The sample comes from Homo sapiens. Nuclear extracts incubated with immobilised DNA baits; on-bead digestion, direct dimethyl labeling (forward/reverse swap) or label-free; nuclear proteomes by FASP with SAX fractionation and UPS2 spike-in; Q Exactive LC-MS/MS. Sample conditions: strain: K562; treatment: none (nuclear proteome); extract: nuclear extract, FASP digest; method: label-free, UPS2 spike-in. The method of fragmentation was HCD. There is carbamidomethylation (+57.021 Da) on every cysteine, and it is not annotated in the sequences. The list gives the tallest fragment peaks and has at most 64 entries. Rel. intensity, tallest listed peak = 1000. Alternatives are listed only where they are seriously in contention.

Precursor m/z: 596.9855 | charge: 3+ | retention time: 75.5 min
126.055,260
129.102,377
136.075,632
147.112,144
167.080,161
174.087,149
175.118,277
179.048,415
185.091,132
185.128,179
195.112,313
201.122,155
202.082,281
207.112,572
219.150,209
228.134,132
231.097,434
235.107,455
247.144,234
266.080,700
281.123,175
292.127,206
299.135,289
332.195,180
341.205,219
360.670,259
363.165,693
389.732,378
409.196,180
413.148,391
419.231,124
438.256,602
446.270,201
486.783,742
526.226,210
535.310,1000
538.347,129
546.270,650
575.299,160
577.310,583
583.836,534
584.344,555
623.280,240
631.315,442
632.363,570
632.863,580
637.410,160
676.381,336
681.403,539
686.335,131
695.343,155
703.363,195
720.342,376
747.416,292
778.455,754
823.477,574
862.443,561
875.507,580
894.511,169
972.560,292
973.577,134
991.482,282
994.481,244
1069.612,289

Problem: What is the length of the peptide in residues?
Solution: Length: 16 residues.

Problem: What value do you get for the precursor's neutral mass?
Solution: 1787.935 Da, from (m/z − 1.00728) × 3.

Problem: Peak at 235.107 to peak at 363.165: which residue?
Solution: A gap of 128.058 fits glutamine (Q), residue mass 128.059.

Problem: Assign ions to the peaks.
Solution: 147.11 y1; 584.34 y5; 681.40 y6; 341.21 y6^2; 778.46 y7; 389.73 y7^2; 875.51 y8; 438.26 y8^2; 972.56 y9; 486.78 y9^2; 1069.61 y10; 535.31 y10^2; 583.84 y11^2; 632.36 y12^2; 235.11 b2; 363.17 b3; 526.23 b4; 623.28 b5; 129.10 y1-18; 207.11 a2; 167.08 int. PS-18; 185.09 int. PS; 195.11 int. PP; 292.13 int. YQ; 136.08 imm. Y; 632.86 y12^2 iso1

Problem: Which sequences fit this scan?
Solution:
- AYQYPPPPPPPPPSRK (confidence 99%)

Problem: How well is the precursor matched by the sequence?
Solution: m/z (calc) = 596.9859; error = -0.7 ppm.

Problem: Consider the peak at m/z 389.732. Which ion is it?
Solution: mz=389.732; ion=y7^2; description=the last 7 residues (PPPPSRK), charge 2+

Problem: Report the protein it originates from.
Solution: Probable ATP-dependent RNA helicase DDX17 (DDX17, Q92841), residues 714 to 729.

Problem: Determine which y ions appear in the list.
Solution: y1, y5, y6, y7, y8, y9, y10, y11 and y12.